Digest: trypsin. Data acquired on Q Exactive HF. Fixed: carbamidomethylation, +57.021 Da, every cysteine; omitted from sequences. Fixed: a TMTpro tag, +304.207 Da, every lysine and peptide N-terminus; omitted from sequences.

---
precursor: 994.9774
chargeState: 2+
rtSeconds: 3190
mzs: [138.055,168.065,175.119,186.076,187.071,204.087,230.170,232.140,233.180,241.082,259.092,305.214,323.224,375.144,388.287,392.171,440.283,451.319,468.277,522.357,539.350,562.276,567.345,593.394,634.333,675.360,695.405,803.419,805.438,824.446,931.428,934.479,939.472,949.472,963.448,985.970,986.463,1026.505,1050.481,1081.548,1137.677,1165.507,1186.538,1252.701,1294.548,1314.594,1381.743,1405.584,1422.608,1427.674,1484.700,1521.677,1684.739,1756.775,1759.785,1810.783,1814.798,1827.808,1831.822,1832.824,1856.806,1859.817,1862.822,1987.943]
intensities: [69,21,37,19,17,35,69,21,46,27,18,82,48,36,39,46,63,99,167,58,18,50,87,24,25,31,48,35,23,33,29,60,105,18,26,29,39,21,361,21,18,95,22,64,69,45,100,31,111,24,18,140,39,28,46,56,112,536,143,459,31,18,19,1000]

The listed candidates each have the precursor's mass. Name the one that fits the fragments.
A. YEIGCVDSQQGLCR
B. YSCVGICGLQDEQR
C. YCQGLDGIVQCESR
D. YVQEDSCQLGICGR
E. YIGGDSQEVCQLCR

Candidate D, YVQEDSCQLGICGR. Totals of matched b and y ions: 6 for A, 3 for B, 3 for C, 22 for D and 5 for E.

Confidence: confident
Assignments:
| m/z | ion |
|---|---|
| 175.119 | y1 |
| 232.140 | y2 |
| 305.214 | intact tag |
| 375.144 | y3-NH3 |
| 392.171 | y3 |
| 440.283 | a1 |
| 468.277 | b1 |
| 539.350 | a2 |
| 562.276 | y5 |
| 567.345 | b2 |
| 675.360 | y6 |
| 695.405 | b3 |
| 803.419 | y7 |
| 824.446 | b4 |
| 939.472 | b5 |
| 963.448 | y8 |
| 985.970 | prec-H2O²⁺ |
| 986.463 | prec-NH3²⁺ |
| 1026.505 | b6 |
| 1050.481 | y9 |
| 1165.507 | y10 |
| 1186.538 | b7 |
| 1294.548 | y11 |
| 1314.594 | b8 |
| 1405.584 | y12-NH3 |
| 1422.608 | y12 |
| 1427.674 | b9 |
| 1484.700 | b10 |
| 1521.677 | y13 |